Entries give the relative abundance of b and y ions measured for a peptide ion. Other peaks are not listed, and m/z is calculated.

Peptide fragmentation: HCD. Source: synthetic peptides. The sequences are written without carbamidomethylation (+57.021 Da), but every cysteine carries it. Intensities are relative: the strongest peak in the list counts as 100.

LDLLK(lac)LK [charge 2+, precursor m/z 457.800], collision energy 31
147.113 <14.5> <y1+>
229.118 <73.2> <b2+>
260.197 <26.4> <y2+>
287.202 <1.8> <y4++>
328.205 <1.5> <b5++>
342.202 <23.7> <b3+>
343.744 <2.4> <y5++>
455.286 <7.4> <b4+>
460.313 <67.6> <y3+>
573.397 <74.3> <y4+>
655.403 <7.9> <b5+>
686.481 <95.7> <y5+>
801.508 <100.0> <y6+>

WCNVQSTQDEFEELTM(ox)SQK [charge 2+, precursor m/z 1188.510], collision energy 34
147.113 <57.1> <y1+>
275.171 <39.2> <y2+>
362.203 <100.0> <y3+>
509.239 <88.2> <y4+>
610.286 <83.3> <y5+>

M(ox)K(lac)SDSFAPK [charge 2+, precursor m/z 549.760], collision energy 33
147.113 <15.4> <y1+>
244.166 <100.0> <y2+>
315.203 <19.7> <y3+>
348.159 <14.0> <b2+>
376.185 <6.2> <y7++>
435.191 <3.2> <b3+>
462.271 <4.8> <y4+>
476.243 <2.4> <y8++>
549.303 <12.2> <y5+>
550.218 <2.5> <b4+>
637.250 <2.4> <b5+>
664.330 <14.4> <y6+>
751.362 <58.5> <y7+>
784.318 <2.1> <b6+>
855.355 <1.7> <b7+>
951.478 <9.4> <y8+>

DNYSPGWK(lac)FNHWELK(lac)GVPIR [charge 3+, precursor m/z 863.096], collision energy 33
175.119 <13.9> <y1+>
230.077 <78.5> <b2+>
271.176 <2.4> <y5++>
288.203 <2.0> <y2+>
385.256 <25.5> <y3+>
393.140 <18.0> <b3+>
480.173 <6.2> <b4+>
484.324 <3.3> <y4+>
541.346 <23.8> <y5+>
653.867 <2.5> <y10++>
710.888 <2.9> <y11++>
741.462 <12.6> <y6+>
784.423 <5.3> <y12++>
854.546 <17.8> <y7+>
884.481 <20.8> <y13++>
977.520 <16.1> <y14++>
983.588 <21.1> <y8+>
1006.031 <20.5> <y15++>
1054.557 <100.0> <y16++>
1098.073 <23.1> <y17++>
1169.668 <29.1> <y9+>
1179.605 <3.5> <y18++>
1306.727 <13.2> <y10+>
1420.770 <14.6> <y11+>
1567.838 <17.3> <y12+>
1767.954 <5.6> <y13+>

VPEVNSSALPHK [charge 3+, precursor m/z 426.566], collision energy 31
147.113 <32.2> <y1+>
191.116 <2.1> <y3++>
197.128 <100.0> <b2+>
247.658 <4.5> <y4++>
283.176 <1.5> <y5++>
284.172 <26.2> <y2+>
326.171 <18.3> <b3+>
370.208 <4.6> <y7++>
381.224 <82.4> <y3+>
425.239 <38.2> <b4+>
476.764 <1.4> <y9++>
494.309 <11.8> <y4+>
539.282 <15.9> <b5+>
541.285 <1.4> <y10++>
565.346 <23.8> <y5+>
566.293 <0.4> <b11++>
589.812 <35.2> <y11++>
626.314 <5.7> <b6+>
652.378 <5.3> <y6+>
713.346 <2.6> <b7+>
853.453 <4.5> <y8+>
897.468 <0.8> <b9+>
952.521 <5.7> <y9+>

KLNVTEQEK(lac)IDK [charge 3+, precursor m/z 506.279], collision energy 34
147.113 <93.9> <y1+>
242.186 <6.3> <b2+>
262.140 <100.0> <y2+>
278.676 <6.1> <b5++>
288.174 <4.4> <y4++>
356.229 <47.7> <b3+>
375.224 <64.5> <y3+>
455.298 <74.2> <b4+>
556.345 <23.7> <b5+>
575.340 <79.7> <y4+>
685.388 <24.6> <b6+>
704.383 <62.6> <y5+>
813.446 <12.0> <b7+>
832.441 <35.4> <y6+>
942.489 <10.8> <b8+>
961.484 <16.4> <y7+>